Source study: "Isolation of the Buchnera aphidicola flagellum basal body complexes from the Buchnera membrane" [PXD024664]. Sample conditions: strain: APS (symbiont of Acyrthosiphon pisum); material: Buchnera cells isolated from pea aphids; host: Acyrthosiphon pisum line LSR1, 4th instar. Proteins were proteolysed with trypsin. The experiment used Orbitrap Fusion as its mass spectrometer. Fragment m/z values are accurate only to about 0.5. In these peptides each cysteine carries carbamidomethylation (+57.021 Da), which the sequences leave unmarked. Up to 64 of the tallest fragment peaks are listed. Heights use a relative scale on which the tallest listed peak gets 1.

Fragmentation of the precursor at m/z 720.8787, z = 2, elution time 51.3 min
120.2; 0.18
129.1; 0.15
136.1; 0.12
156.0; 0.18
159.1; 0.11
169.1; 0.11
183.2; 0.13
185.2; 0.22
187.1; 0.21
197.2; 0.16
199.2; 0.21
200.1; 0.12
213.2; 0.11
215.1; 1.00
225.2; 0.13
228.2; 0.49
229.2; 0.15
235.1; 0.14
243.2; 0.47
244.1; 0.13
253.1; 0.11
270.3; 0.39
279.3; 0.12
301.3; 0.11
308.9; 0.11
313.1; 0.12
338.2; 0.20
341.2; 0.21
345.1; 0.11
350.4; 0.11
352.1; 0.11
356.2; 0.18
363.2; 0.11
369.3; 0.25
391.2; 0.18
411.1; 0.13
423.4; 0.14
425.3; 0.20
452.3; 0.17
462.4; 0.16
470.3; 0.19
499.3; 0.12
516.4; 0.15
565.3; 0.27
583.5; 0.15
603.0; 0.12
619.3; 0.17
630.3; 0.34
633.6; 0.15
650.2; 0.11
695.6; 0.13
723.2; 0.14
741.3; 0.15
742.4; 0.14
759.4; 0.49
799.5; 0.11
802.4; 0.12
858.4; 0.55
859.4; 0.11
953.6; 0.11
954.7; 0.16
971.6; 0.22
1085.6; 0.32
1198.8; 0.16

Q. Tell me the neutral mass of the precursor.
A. Computed: 1439.743 Da. Method: (m/z − 1.00728) × 2.

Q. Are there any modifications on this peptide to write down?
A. The answer is no.

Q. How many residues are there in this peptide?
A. 12 residues long.

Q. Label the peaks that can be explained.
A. y1 +H 156.0; y2 +N 270.3; y3 +V 369.3; y4 +F 516.4; y5 +N 630.3; y6 +E 759.4; y7 +V 858.4; y8 +L 971.6; y9 +N 1085.6; y10 +L 1198.8; b2 +EI 243.2; b3 +L 356.2; b4 +N 470.3; b5 +L 583.5; y2-NH3 253.1; y8-H2O 953.6; b2-H2O 225.2; b3-H2O 338.2; b4-H2O 452.3; a2 215.1; F immonium 120.2; y7 isotope 859.4

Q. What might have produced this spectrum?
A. EILNLVENFVNH
ID confidence: 0.99
Close rivals: none

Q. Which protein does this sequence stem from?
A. Phosphoenolpyruvate-protein phosphotransferase (ptsI, Q9WXI6), residues 560 to 571.

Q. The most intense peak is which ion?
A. Ion a2 is the peak at m/z 215.1: the first 2 residues (EI), charge 1+, minus CO.

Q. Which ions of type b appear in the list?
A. b2, b3, b4 and b5.